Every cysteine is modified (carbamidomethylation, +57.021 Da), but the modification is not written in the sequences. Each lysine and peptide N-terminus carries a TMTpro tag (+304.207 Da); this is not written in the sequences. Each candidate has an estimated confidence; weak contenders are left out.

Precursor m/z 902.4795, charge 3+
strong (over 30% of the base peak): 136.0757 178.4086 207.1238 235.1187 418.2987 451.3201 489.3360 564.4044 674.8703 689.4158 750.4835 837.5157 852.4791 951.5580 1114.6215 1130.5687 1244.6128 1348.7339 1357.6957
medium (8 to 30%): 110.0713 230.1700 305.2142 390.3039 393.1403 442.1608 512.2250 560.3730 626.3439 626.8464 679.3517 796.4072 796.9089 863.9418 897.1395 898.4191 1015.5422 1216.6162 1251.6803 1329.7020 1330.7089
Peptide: IAAEYYDNLPHYNSWIK (99%)
Mods: only the fixed ones
Formula: C115[13C]14H187N25[15N]4O34
Precursor mass error: +0.8 ppm
Share of listed intensity explained: 91%
Bond coverage: 16 of 16
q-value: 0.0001
Organism: Homo sapiens
Neutral mass: 2704.417 Da
Interpreted peaks:
451.3201  y1 +K
564.4044  y2 +I
750.4835  y3 +W
837.5157  y4 +S
951.5580  y5 +N
1114.6215  y6 +Y
1251.6803  y7 +H
626.3439  y7(2+)
1348.7339  y8 +P
674.8703  y8(2+)
418.2987  b1 +I
489.3360  b2 +A
560.3730  b3 +A
689.4158  b4 +E
852.4791  b5 +Y
1015.5422  b6 +Y
1130.5687  b7 +D
1244.6128  b8 +N
1357.6957  b9 +L
796.4072  b11(2+) +PH
390.3039  a1
1216.6162  a8
1329.7020  a9
207.1238  int. PH-CO
235.1187  int. PH
393.1403  int. YDN
442.1608  int. YYD
512.2250  int. PHYN
110.0713  immonium H
136.0757  immonium Y
305.2142  tag ion
626.8464  y7(2+) isotope
796.9089  b11(2+) isotope
1330.7089  a9 isotope

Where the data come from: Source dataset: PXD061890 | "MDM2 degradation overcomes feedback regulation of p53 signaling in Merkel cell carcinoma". The sample was sourced from Homo sapiens. Peptides were generated by digestion with trypsin. Acquisition details: instrument Orbitrap Fusion Lumos, fragmentation HCD.